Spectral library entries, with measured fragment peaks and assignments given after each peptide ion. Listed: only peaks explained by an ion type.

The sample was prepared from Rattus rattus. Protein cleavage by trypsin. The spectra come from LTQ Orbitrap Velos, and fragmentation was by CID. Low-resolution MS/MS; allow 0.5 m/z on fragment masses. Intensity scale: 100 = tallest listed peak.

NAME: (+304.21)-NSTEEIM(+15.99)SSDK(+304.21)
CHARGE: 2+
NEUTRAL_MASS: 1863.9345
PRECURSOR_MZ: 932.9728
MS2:
419.31 : 29 (b1)
451.31 : 100 (y1)
506.25 : 15 (b2)
653.53 : 15 (y3)
736.45 : 45 (b4)
740.49 : 31 (y4)
865.54 : 66 (b5)
866.63 : 23 (b5 isotope)
887.58 : 32 (y5)
978.57 : 72 (b6)
979.58 : 34 (b6 isotope)
1000.63 : 16 (y6)
1125.58 : 29 (b7)
1126.53 : 16 (b7 isotope)
1414.67 : 69 (b10)
1415.57 : 45 (b10 isotope)
//
Confidence: very high